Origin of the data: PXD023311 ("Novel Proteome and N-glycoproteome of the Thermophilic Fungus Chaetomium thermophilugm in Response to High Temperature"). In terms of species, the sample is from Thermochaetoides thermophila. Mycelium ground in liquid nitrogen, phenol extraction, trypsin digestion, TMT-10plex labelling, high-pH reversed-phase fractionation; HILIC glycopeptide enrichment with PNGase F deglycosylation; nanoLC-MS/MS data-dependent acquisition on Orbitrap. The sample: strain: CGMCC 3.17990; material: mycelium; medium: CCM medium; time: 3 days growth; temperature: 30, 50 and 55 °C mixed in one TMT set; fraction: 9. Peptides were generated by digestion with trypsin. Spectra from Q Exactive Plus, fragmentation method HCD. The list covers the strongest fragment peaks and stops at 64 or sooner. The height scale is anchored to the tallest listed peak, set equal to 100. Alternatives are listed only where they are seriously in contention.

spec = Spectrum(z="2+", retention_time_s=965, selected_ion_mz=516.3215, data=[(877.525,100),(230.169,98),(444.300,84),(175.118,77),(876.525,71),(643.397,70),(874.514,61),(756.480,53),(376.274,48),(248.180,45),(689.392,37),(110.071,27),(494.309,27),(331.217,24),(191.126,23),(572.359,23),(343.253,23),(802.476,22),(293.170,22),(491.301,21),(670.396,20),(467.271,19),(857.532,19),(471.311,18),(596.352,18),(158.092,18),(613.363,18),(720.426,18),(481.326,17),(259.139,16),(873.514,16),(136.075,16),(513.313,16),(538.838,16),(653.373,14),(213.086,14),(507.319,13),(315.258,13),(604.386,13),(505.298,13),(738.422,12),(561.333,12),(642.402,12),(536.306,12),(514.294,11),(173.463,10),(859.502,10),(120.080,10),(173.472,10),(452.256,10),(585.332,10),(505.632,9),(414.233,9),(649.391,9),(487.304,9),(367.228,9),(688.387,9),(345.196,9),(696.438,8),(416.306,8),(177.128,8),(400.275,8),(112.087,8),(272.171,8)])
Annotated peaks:
mz,ion
175.118,y1
561.333,y5
689.392,y6
345.196,y6(2+)
343.253,b1
471.311,b2
572.359,b3
643.397,b4
756.480,b5
857.532,b6
158.092,y1-NH3
259.139,y2-NH3
315.258,a1
507.319,parent-H2O(2+)
414.233,internal-QTAL
112.087,immonium R-NH3
230.169,cleaved tag
Candidate: [TMT6plex]-LQTALTR
Estimated confidence: 0.99
Calculated monoisotopic mass: 1030.6338 Da
Backbone bonds with an ion: 6 of 6
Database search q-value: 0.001
Organism: Chaetomium thermophilum
Neutral mass: 1030.628 Da
Residues the ladder does not order: none